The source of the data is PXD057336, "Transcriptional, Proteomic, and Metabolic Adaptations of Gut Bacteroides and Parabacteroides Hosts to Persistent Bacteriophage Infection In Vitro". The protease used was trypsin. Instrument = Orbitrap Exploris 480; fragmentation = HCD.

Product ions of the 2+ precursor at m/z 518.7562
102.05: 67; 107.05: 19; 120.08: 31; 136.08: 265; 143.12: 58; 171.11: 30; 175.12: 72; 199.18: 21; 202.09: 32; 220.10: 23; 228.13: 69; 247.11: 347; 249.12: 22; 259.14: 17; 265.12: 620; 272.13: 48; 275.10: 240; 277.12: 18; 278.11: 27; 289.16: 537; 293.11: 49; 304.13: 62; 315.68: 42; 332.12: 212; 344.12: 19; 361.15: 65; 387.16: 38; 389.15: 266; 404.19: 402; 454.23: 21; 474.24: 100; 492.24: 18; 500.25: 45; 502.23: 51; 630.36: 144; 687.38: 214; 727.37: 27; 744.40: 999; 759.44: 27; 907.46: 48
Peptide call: EYGGLLDNR
How sure: almost certain
Runners-up: nothing close
Modified residues: none
Chemical formula: C44H69N13O16
Theoretical neutral mass: 1035.4985 Da
Precursor mass error: -0.7 ppm
Explained intensity: 85%
Cleavages seen: 8 of 8
Neutral mass: 1035.498 Da
Order not shown by the fragments: none
Annotation: a1 = 102.05 | immonium Y = 136.08 | int. GL-28 = 143.12 | int. GL = 171.11 | y1 = 175.12 | int. GGL = 228.13 | y4(2+) = 259.14 | a2 = 265.12 | y2-17 = 272.13 | b2-18 = 275.10 | int. YGG = 278.11 | y2 = 289.16 | b2 = 293.11 | y5(2+) = 315.68 | b3-18 = 332.12 | y3-17 = 387.16 | b4-18 = 389.15 | y3 = 404.19 | y8(2+) = 454.23 | y4-17 = 500.25 | b5-18 = 502.23 | y5 = 630.36 | y6 = 687.38 | y7-17 = 727.37 | y7 = 744.40 | y8 = 907.46